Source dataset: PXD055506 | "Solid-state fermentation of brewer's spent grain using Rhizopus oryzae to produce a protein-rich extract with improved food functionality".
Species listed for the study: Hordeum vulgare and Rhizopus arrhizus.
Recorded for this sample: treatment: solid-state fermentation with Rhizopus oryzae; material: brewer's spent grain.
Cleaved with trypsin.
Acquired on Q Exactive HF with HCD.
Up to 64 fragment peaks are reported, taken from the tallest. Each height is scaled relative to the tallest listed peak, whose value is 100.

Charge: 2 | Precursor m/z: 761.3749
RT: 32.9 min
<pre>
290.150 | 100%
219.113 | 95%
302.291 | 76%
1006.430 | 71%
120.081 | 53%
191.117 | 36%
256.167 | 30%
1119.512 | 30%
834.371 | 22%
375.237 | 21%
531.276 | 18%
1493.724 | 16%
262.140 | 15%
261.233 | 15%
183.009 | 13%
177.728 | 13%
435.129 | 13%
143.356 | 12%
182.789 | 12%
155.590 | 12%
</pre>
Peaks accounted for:
- 262.140: y2
- 834.371: y7
- 1006.430: y9
- 1119.512: y10
- 219.113: b2
- 290.150: b3
- 191.117: a2
- 256.167: int AAL
- 120.081: imm F
Candidate: FAALLGDENTEVDK
Certainty: 0.90
Competing matches: none in contention
Modified residues: none; Chemical formula: C66H104N16O25; Theoretical neutral mass: 1520.7359 Da; Precursor mass error: -0.4 ppm; Bonds covered: 6 of 13; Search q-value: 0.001; Measured neutral mass: 1520.735 Da